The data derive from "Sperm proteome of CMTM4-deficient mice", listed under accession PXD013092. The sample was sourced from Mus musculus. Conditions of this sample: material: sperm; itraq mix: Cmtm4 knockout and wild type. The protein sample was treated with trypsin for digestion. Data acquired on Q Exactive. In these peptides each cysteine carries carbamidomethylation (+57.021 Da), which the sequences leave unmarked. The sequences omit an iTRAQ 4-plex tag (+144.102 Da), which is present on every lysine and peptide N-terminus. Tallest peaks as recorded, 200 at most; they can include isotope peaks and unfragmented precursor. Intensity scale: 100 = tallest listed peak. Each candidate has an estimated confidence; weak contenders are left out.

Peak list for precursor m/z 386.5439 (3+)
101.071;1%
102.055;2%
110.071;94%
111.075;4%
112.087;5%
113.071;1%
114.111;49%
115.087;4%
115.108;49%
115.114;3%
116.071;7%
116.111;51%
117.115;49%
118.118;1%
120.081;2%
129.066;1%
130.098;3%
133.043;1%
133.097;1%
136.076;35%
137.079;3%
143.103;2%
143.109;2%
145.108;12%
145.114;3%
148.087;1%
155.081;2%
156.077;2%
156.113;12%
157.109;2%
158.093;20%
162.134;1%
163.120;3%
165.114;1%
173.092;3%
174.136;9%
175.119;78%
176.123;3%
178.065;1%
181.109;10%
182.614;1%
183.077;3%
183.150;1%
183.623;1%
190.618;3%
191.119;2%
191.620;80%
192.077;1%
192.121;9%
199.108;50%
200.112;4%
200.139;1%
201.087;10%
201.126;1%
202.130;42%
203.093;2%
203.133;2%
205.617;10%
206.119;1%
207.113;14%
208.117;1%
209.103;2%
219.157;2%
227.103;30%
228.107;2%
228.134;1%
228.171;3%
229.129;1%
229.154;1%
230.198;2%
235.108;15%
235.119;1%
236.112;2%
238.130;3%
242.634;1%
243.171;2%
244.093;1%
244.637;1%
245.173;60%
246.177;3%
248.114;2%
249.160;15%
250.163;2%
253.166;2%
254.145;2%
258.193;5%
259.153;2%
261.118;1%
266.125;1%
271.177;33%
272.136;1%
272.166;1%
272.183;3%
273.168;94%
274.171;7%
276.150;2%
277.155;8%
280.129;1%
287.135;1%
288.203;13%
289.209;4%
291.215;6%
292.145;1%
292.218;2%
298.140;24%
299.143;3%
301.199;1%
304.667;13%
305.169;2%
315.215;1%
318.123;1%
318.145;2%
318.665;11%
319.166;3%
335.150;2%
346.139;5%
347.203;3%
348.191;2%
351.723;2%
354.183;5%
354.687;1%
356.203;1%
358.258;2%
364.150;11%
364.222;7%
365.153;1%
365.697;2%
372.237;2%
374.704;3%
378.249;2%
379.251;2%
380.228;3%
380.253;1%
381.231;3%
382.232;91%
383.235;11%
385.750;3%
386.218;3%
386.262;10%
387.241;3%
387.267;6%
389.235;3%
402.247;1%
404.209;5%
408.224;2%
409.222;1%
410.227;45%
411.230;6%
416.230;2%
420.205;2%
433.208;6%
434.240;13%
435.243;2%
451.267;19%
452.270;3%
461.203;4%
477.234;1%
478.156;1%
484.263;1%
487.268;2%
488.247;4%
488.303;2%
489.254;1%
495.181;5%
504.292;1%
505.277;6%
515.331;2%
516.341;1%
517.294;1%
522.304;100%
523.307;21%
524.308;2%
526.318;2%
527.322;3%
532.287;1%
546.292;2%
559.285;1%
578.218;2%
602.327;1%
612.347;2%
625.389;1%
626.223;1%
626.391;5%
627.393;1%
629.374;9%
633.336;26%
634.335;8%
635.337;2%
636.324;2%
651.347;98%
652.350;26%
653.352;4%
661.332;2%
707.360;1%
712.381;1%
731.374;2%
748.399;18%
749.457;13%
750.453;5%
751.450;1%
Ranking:
1. GAHPEAYLR, probability 99%
Chemical formula: C49[13C]3H80N15[15N]O14
Error: -1.1 ppm
Bonds covered: 8 of 8
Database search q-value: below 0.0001
Protein match: N-acetylglucosamine-6-phosphate deacetylase (Amdhd2, Q8JZV7)
Species: Mus musculus
Explained peaks: 102.055: immonium E | 110.071: immonium H | 111.075: immonium H+i | 112.087: immonium R-NH3 | 114.111: reporter | 115.108: reporter | 115.114: reporter | 116.111: reporter | 117.115: reporter | 118.118: reporter+i | 136.076: immonium Y | 137.079: immonium Y+i | 145.108: cleaved tag | 157.109: y1-H2O | 158.093: y1-NH3 | 173.092: internal EA-CO | 174.136: a1 | 175.119: y1 | 176.123: y1+i | 181.109: internal AH-CO | 183.077: internal EA-H2O | 199.108: internal PE-CO | 200.112: internal PE-CO+i | 201.087: internal EA | 202.130: b1 | 203.133: b1+i | 205.617: b3²⁺ | 206.119: b3²⁺+i | 207.113: internal AY-CO | 208.117: internal AY-CO+i | 209.103: internal AH | 227.103: internal PE | 228.107: internal PE+i | 235.108: internal AY | 235.119: internal HP | 236.112: internal AY+i | 245.173: a2 | 246.177: a2+i | 249.160: internal YL-CO | 250.163: internal YL-CO+i | 254.145: b4²⁺ | 271.177: y2-NH3 | 272.183: y2-NH3+i | 273.168: b2 | 274.171: b2+i | 277.155: internal YL | 280.129: internal PEA-H2O | 288.203: y2 | 289.209: y2+i | 298.140: internal PEA | 299.143: internal PEA+i | 318.665: b5²⁺ | 319.166: b5²⁺+i | 346.139: internal EAY-H2O | 348.191: internal AYL | 354.183: b6²⁺ | 354.687: b6²⁺+i | 364.150: internal EAY | 365.153: internal EAY+i | 365.697: y6-H2O²⁺ | 374.704: y6²⁺ | 382.232: a3 | 383.235: a3+i | 410.227: b3 | 411.230: b3+i | 434.240: y3-NH3 | 435.243: y3-NH3+i | 451.267: y3 | 452.270: y3+i | 461.203: internal PEAY | 477.234: internal EAYL | 504.292: y4-H2O | 505.277: y4-NH3 | 522.304: y4 | 523.307: y4+i | 524.308: y4+2i | 633.336: y5-H2O | 634.335: y5-H2O+i | 635.337: y5-H2O+2i | 636.324: b5 | 651.347: y5 | 652.350: y5+i | 653.352: y5+2i | 707.360: b6 | 731.374: y6-NH3 | 748.399: y6